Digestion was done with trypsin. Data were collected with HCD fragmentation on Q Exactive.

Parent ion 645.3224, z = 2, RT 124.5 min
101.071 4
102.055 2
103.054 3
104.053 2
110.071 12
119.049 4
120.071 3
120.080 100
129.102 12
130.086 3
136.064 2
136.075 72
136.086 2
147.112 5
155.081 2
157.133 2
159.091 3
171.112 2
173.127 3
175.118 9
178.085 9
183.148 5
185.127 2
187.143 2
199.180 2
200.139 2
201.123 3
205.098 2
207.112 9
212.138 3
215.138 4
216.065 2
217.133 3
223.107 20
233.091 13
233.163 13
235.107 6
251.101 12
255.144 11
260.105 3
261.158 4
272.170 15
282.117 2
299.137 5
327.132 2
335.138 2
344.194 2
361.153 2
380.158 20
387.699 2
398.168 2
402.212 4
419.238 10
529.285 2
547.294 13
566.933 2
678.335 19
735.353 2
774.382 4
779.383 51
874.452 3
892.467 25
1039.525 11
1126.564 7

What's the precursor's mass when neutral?
1288.630 Da, where the mass equals 2 times (m/z − 1.00728).

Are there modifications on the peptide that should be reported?
No modifications to list.

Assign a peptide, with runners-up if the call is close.
YSFLTMQFPR (firm)

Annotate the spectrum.
175.118 = y_1, 272.170 = y_2, 419.238 = y_3, 547.294 = y_4, 678.335 = y_5, 779.383 = y_6, 892.467 = y_7, 1039.525 = y_8, 1126.564 = y_9, 251.101 = b_2, 398.168 = b_3, 255.144 = y_2-NH3, 402.212 = y_3-NH3, 529.285 = y_4-H2O, 874.452 = y_7-H2O, 233.091 = b_2-H2O, 380.158 = b_3-H2O, 223.107 = a_2, 187.143 = internal-LT-CO, 207.112 = internal-SF-CO, 215.138 = internal-LT, 233.163 = internal-FL-CO, 235.107 = internal-SF, 260.105 = internal-MQ, 261.158 = internal-FL, 361.153 = internal-TMQ, 101.071 = imm. Q, 104.053 = imm. M, 120.080 = imm. F, 136.075 = imm. Y

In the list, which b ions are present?
b2 and b3.